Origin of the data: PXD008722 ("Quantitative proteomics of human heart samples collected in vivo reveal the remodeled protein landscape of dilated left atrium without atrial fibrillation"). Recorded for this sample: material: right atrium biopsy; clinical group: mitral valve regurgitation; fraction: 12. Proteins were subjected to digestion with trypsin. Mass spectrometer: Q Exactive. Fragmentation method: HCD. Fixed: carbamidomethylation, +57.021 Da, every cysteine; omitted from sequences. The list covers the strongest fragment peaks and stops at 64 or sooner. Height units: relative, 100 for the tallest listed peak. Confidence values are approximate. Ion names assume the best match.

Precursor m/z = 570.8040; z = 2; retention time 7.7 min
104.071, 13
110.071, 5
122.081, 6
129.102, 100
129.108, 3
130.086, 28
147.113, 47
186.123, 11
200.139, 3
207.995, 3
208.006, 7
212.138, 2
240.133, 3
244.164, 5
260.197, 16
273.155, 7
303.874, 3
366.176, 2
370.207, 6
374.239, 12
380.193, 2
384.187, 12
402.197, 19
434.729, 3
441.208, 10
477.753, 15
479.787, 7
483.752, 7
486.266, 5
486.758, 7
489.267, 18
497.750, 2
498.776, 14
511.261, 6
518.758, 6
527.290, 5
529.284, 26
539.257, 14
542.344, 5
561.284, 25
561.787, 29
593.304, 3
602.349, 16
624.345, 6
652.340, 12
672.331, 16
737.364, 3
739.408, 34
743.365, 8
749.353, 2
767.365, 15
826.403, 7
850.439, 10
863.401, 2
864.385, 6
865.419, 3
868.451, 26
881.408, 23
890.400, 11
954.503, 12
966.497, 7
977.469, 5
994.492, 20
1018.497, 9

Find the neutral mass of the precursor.
With 1.00728 as the proton mass, (m/z − 1.00728) × 2 = 1139.593 Da.

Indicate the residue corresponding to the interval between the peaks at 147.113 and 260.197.
Measured gap 113.084 versus residue mass 113.084: a match to leucine or isoleucine (L/I).

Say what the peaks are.
y1 +K 147.113, y2 +I 260.197, y3 +N 374.239, y4 +D 489.267, y5 +I 602.349, y6 +H 739.408, y6^2 370.207, y7 +E 868.451, y7^2 434.729, y8^2 +K 498.776, y9^2 +G 527.290, b3 +SGK 273.155, b4 +E 402.197, b5 +H 539.257, b6 +I 652.340, b7 +D 767.365, b7^2 384.187, b8 +N 881.408, b8^2 441.208, b9 +I 994.492, b9^2 497.750, y1-H2O 129.102, y1-NH3 130.086, y7-H2O 850.439, b7-H2O 749.353, b8-H2O 863.401, b8-NH3 864.385, b9-NH3 977.469, a5 511.261, a6 624.345, a9 966.497, internal GK 186.123, internal HID 366.176, internal EHI 380.193, imm H 110.071

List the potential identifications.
{"SGKEHIDNIK": "firm, 99%"}

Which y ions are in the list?
y1, y2, y3, y4, y5, y6, y7, y8 and y9.